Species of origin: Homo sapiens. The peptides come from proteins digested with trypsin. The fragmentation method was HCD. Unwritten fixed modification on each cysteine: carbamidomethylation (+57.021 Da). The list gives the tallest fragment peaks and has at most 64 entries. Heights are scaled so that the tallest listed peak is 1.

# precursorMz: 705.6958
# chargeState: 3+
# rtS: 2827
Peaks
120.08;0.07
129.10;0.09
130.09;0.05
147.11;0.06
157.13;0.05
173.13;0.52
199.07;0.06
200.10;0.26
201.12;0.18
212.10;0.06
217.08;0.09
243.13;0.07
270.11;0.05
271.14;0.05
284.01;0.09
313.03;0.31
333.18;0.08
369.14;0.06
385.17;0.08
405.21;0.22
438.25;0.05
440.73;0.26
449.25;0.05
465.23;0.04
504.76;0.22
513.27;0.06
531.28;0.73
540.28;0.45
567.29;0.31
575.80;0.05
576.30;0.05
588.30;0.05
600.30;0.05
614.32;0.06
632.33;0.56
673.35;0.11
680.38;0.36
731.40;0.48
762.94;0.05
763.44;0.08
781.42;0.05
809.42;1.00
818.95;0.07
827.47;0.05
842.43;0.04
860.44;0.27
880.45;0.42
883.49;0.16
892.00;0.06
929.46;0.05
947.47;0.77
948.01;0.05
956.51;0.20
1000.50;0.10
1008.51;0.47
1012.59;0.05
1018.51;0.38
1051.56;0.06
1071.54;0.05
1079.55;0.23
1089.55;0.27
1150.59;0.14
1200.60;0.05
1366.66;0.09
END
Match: Q(+0.98)RVAELEAQAASEVTPTGEK
Confidence: fair
Other possibilities: QRVAELEAQ(+0.98)AASEVTPTGEK - speculative
Positional isomers that this scan does not fully resolve.
Protein's organism: Homo sapiens; Neutral mass: 2114.066 Da
Peak identities for the leading candidate: {"129.10": "y_1-H2O+", "130.09": "y_1-NH3+", "147.11": "y_1+", "173.13": "internal-VT-CO", "199.07": "internal-SE-H2O", "200.10": "internal-AQ", "201.12": "internal-VT", "217.08": "internal-SE", "243.13": "internal-EL", "271.14": "internal-AQA", "333.18": "y_3+", "385.17": "internal-PTGE", "405.21": "b_7-H2O++", "438.25": "b_4-H2O+", "440.73": "b_8-H2O++", "465.23": "y_9-H2O++", "504.76": "b_9-H2O++", "513.27": "y_5-H2O+", "531.28": "y_5+", "540.28": "b_10-H2O++", "567.29": "b_5-H2O+", "575.80": "b_11-H2O++", "576.30": "b_11-H2O++ 13C", "600.30": "y_12-H2O++", "614.32": "y_6-H2O+", "632.33": "y_6+", "680.38": "b_6-H2O+", "731.40": "y_7+", "809.42": "b_7-H2O+", "842.43": "y_8-H2O+", "860.44": "y_8+", "880.45": "b_8-H2O+", "929.46": "y_9-H2O+", "947.47": "y_9+", "1000.50": "y_10-H2O+", "1008.51": "b_9-H2O+", "1018.51": "y_10+", "1071.54": "y_11-H2O+", "1079.55": "b_10-H2O+", "1089.55": "y_11+", "1150.59": "b_11-H2O+", "1366.66": "b_13-H2O+"}